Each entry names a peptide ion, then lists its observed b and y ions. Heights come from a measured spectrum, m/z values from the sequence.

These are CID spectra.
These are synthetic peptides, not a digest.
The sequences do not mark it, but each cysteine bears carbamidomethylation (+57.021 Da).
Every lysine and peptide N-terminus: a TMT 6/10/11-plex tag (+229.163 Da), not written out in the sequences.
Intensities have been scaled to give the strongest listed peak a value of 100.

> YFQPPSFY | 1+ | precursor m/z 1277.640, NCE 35
- ion 393.234: 7 "b1"
- ion 513.234: 3 "y4"
- ion 540.302: 20 "b2"
- ion 610.287: 59 "y5"
- ion 668.361: 100 "b3"
- ion 738.346: 1 "y6"
- ion 765.413: 8 "b4"
- ion 862.466: 1 "b5"
- ion 885.414: 1 "y7"
- ion 949.498: 13 "b6"
- ion 1096.567: 39 "b7"

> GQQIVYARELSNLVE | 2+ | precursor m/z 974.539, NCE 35
- ion 415.250: 5 "b2"
- ion 515.780: 4 "y9++"
- ion 543.309: 15 "b3"
- ion 573.335: 5 "b8++"
- ion 637.856: 8 "b9++"
- ion 656.393: 18 "b4"
- ion 694.398: 8 "b10++"
- ion 703.388: 1 "y12++"
- ion 737.914: 8 "b11++"
- ion 755.461: 24 "b5"
- ion 794.936: 87 "b12++"
- ion 803.415: 1 "y7"
- ion 851.478: 96 "b13++"
- ion 901.012: 100 "b14++"
- ion 918.525: 14 "b6"
- ion 959.516: 4 "y8"
- ion 989.562: 9 "b7"
- ion 1030.553: 9 "y9"
- ion 1145.663: 4 "b8"
- ion 1193.616: 19 "y10"
- ion 1274.705: 3 "b9"
- ion 1292.684: 20 "y11"
- ion 1387.790: 5 "b10"
- ion 1405.769: 9 "y12"
- ion 1474.822: 2 "b11"
- ion 1533.827: 5 "y13"
- ion 1588.865: 2 "b12"
- ion 1661.886: 2 "y14"
- ion 1701.948: 2 "b13"

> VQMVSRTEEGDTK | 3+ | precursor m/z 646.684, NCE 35
- ion 329.239: 7 "b1"
- ion 376.276: 8 "y1"
- ion 457.297: 7 "b2"
- ion 465.773: 8 "b6++"
- ion 477.323: 57 "y2"
- ion 504.756: 1 "y7++"
- ion 516.297: 3 "b7++"
- ion 580.818: 20 "b8++"
- ion 582.807: 4 "y8++"
- ion 588.338: 9 "b3"
- ion 592.350: 6 "y3"
- ion 626.323: 56 "y9++"
- ion 649.372: 2 "y4"
- ion 673.850: 4 "b10++"
- ion 675.857: 5 "y10++"
- ion 687.406: 12 "b4"
- ion 731.364: 100 "b11++"
- ion 741.377: 7 "y11++"
- ion 774.438: 5 "b5"
- ion 778.414: 13 "y5"
- ion 781.888: 3 "b12++"
- ion 805.406: 23 "y12++"
- ion 907.457: 3 "y6"
- ion 1008.505: 5 "y7"
- ion 1461.720: 1 "b11"

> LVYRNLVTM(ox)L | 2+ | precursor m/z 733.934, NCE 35
- ion 343.254: 33 "b1"
- ion 544.345: 67 "b7++"
- ion 594.869: 100 "b8++"
- ion 668.386: 100 "b9++"
- ion 706.380: 33 "y6"
- ion 1087.682: 67 "b7"
- ion 1124.613: 33 "y9"

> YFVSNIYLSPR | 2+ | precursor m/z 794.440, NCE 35
- ion 272.172: 9 "y2"
- ion 359.204: 14 "y3"
- ion 393.234: 67 "b1"
- ion 472.288: 11 "y4"
- ion 524.793: 1 "y9++"
- ion 540.302: 70 "b2"
- ion 635.351: 29 "y5"
- ion 639.370: 55 "b3"
- ion 726.402: 19 "b4"
- ion 748.435: 12 "y6"
- ion 840.445: 43 "b5"
- ion 862.478: 18 "y7"
- ion 949.510: 79 "y8"
- ion 953.529: 61 "b6"
- ion 1048.579: 56 "y9"
- ion 1116.593: 43 "b7"
- ion 1195.647: 100 "y10"
- ion 1229.677: 41 "b8"
- ion 1316.709: 29 "b9"
- ion 1413.762: 10 "b10"

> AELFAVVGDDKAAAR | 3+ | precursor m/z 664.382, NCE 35
- ion 301.207: 7 "b1"
- ion 317.193: 3 "y3"
- ion 373.248: 100 "y5++"
- ion 388.230: 4 "y4"
- ion 430.250: 100 "b2"
- ion 488.275: 10 "y7++"
- ion 516.785: 13 "y8++"
- ion 543.334: 27 "b3"
- ion 566.320: 18 "y9++"
- ion 615.854: 9 "y10++"
- ion 651.372: 16 "y11++"
- ion 690.402: 28 "b4"
- ion 724.907: 21 "y12++"
- ion 745.488: 13 "y5"
- ion 761.440: 60 "b5"
- ion 781.449: 31 "y13++"
- ion 802.458: 16 "b11++"
- ion 837.977: 16 "b12++"
- ion 845.970: 27 "y14++"
- ion 860.515: 57 "y6"
- ion 873.496: 34 "b13++"
- ion 909.014: 43 "b14++"
- ion 959.576: 18 "b7"
- ion 975.542: 7 "y7"
- ion 1016.598: 7 "b8"
- ion 1032.564: 22 "y8"
- ion 1131.632: 45 "y9"
- ion 1230.700: 3 "y10"
- ion 1246.652: 24 "b10"
- ion 1301.737: 4 "y11"